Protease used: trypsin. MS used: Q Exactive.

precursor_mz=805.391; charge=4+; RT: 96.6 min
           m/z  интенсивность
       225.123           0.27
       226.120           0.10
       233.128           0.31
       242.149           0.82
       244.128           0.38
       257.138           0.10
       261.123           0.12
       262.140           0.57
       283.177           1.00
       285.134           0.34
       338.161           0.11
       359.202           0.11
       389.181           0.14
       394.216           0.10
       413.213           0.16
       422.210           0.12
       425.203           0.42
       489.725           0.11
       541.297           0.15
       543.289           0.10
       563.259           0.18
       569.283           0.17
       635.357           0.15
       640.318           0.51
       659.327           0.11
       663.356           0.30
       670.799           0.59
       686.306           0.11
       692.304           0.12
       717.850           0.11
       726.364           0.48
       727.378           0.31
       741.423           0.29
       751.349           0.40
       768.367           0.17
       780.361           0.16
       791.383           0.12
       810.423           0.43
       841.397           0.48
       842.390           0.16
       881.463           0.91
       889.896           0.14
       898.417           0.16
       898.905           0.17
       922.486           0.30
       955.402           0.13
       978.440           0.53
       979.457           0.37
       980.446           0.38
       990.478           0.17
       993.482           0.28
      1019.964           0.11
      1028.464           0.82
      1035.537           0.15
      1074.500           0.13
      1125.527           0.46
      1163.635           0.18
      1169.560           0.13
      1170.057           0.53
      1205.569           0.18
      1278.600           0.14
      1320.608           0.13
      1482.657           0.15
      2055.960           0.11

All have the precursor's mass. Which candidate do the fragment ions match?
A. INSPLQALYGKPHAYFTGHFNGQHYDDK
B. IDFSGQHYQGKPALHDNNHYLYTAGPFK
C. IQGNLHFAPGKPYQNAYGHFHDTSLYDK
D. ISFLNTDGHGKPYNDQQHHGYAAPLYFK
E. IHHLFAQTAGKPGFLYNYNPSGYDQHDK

Choice C (IQGNLHFAPGKPYQNAYGHFHDTSLYDK).

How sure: 99%
Fragment assignments: 225.123 b2-NH3 | 226.120 APG internal | 233.128 PY-CO internal | 242.149 b2 | 244.128 y2-H2O | 257.138 HF-CO internal | 261.123 PY internal | 262.140 y2 | 283.177 PGK internal | 285.134 HF internal | 389.181 PYQ internal | 413.213 b4 | 425.203 y3 | 489.725 y8^2 | 543.289 PGKPY internal | 563.259 y9^2 | 635.357 a6 | 663.356 b6 | 726.364 y6 | 810.423 b7 | 841.397 y7 | 881.463 b8 | 889.896 y15-NH3^2 | 898.417 y15^2 | 978.440 y8 | 1019.964 y17-NH3^2 | 1028.464 y17^2 | 1035.537 b10 | 1125.527 y9 | 1163.635 b11 | 1169.560 y20^2 | 1278.600 y22^2 | 1482.657 y12